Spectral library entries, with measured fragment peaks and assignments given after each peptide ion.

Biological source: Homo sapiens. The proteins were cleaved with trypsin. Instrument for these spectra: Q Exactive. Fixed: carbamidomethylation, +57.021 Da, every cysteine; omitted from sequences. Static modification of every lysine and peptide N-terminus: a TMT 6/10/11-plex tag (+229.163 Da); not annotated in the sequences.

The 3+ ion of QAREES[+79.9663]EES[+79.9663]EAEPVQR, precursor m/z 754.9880
* 169.133/202
* 175.118/544 y(1)
* 230.170/276 tag ion
* 286.150/220 y(2)-NH3
* 293.186/168 b(3)++
* 303.176/120 y(2)
* 325.186/129 internal PVQ
* 343.710/148
* 358.228/153 b(1)
* 376.275/212
* 408.231/281
* 422.228/217 b(5)++
* 429.265/127 b(2)
* 456.739/281 b(6)-H3PO4++
* 475.343/239
* 482.271/211 y(4)-NH3
* 499.297/999 y(4)
* 507.263/153
* 521.261/199 b(7)-H3PO4++
* 568.339/167 b(3)-NH3
* 571.784/124
* 585.781/164 b(8)-H3PO4++
* 590.369/205
* 620.292/172
* 670.816/136
* 683.997/163
* 684.813/328
* 689.667/550
* 690.001/774
* 693.818/124
* 695.670/262
* 696.005/499
* 697.381/137 b(4)-NH3
* 699.376/293 y(6)
* 720.331/151
* 784.851/258
* 828.418/123 y(7)
* 897.439/151 y(8)-H3PO4
* 956.437/138
* 956.939/236
Reliability: 99%